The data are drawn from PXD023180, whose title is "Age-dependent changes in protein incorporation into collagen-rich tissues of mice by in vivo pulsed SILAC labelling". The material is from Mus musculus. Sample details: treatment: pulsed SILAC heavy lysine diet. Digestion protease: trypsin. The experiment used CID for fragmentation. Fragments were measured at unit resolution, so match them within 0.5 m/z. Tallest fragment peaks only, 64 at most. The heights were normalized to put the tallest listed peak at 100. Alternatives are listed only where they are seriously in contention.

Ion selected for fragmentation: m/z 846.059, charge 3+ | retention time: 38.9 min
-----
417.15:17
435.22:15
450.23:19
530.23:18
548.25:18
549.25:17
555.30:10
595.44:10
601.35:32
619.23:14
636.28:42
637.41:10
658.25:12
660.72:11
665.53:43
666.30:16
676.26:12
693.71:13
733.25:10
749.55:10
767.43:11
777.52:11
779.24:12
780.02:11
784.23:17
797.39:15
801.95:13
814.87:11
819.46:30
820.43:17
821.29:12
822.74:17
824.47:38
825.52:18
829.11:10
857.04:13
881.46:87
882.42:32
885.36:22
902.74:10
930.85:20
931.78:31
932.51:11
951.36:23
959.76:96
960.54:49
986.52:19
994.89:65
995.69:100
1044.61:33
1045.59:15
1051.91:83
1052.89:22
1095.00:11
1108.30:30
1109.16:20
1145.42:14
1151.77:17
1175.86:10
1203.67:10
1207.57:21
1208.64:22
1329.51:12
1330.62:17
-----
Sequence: M(+15.99)SSILAGGSC(+57.02)RAPSTYGGMSVTSSR
ID confidence: 0.99
Modifications: oxidation on M1 and carbamidomethylation on C10; Theoretical neutral mass: 2535.1516 Da; Explained intensity: 58%; Protein match: Keratin, type I cytoskeletal 14 (Krt14, Q61781); Location: 27-51; Order taken from the database: S9-C10, R11-A12, P13-S14, T15-Y16, S20-V21, S23-R25
Labelled peaks: b4 435.22, y4 450.23, b5 548.25, b12-H2O(2+) 595.44, b6-H2O 601.35, b6 or y6-NH3 619.23, y6 636.28, y6 iso1 637.41, y13(2+) 665.53, b7 676.26, y7 767.43, y15(2+) 779.24, y24(3+) 797.39, b16-H2O(2+) 819.46, y8 824.47, y8 iso1 825.52, b17(2+) 857.04, y9 881.46, y9 iso1 882.42, b18(2+) 885.36, y17(2+) 902.74, y18(2+) 930.85, y19(2+) 959.76, y20(2+) or b20(2+) 994.89, y21(2+) 1051.91, b22(2+) 1095.00, y22(2+) 1108.30, y11 1145.42, y23(2+) 1151.77, b12 1207.57, y13 1329.51